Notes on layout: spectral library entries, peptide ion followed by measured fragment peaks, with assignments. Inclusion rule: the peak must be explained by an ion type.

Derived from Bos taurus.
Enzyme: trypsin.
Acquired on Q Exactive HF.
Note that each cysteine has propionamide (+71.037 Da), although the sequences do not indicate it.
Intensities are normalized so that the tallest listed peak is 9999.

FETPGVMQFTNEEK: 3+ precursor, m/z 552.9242
120.0808(9999) <immonium F>
129.1020(2590) <y1-H2O>
130.0861(1521) <y1-NH3>
147.1130(1929) <y1>
249.1230(3073) <a2>
254.1494(2509) <int(PGV)>
256.1292(1333) <int(TPG)>
276.1559(1793) <y2>
277.1185(3903) <b2>
378.1648(1417) <b3>
385.1893(832) <int(PGVM)>
387.1868(988) <y3-H2O>
439.2057(1277) <y7-H2O++>
519.2397(2058) <y4>
532.2377(1113) <b5>
613.2955(3429) <b6-H2O>
620.2816(4132) <y5>
631.3044(3458) <b6>
767.3565(6066) <y6>
878.3851(3604) <y7-NH3>
895.4160(2015) <y7>
1026.4568(1235) <y8>
Match confidence: 0.99